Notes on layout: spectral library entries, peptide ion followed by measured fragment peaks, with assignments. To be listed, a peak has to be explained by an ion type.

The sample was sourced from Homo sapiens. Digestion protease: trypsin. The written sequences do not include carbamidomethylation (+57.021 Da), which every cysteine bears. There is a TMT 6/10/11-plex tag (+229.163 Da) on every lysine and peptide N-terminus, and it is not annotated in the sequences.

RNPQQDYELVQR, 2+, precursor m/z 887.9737
101.072; 0.08 (imm. Q)
136.076; 0.17 (imm. Y)
175.119; 1.00 (y(1))
230.170; 0.33 (tag ion)
286.152; 0.14 (y(2)-17)
386.272; 0.29 (b(1))
472.318; 0.14 (a(2))
483.288; 0.16 (b(2)-17)
500.313; 0.14 (b(2))
515.328; 0.36 (y(4))
630.821; 0.10 (b(8)^2)
644.377; 0.09 (y(5))
807.435; 0.74 (y(6))
879.465; 0.50 (precursor-17^2)
951.484; 0.13 (b(6)-17)
968.512; 0.58 (b(6))
1260.614; 0.28 (b(8))
1275.631; 0.61 (y(10))
1389.671; 0.33 (y(11))
ID confidence: very high

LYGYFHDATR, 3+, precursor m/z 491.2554
110.072; 1.00 (imm. H)
112.087; 0.03 (imm. R-17)
120.081; 0.75 (imm. F)
136.076; 0.65 (imm. Y)
158.092; 0.07 (y(1)-17)
175.119; 0.25 (y(1))
187.071; 0.03 (DA internal)
230.170; 0.23 (tag ion)
253.093; 0.15 (HD internal)
257.140; 0.03 (FH-28 internal)
259.140; 0.08 (y(2)-17)
276.166; 0.04 (y(2))
285.135; 0.06 (FH internal)
315.259; 0.15 (a(1))
324.131; 0.03 (HDA internal)
343.254; 0.28 (b(1))
347.204; 0.43 (y(3))
445.204; 0.05 (y(4)-17)
462.231; 0.47 (y(4))
478.323; 0.05 (a(2))
506.318; 0.22 (b(2))
535.343; 0.03 (a(3))
563.339; 0.71 (b(3))
582.264; 0.03 (y(5)-17)
599.290; 0.37 (y(5))
698.407; 0.38 (a(4))
726.402; 0.34 (b(4))
746.358; 0.08 (y(6))
845.475; 0.10 (a(5))
873.470; 0.08 (b(5))
966.441; 0.03 (y(8))
ID confidence: very high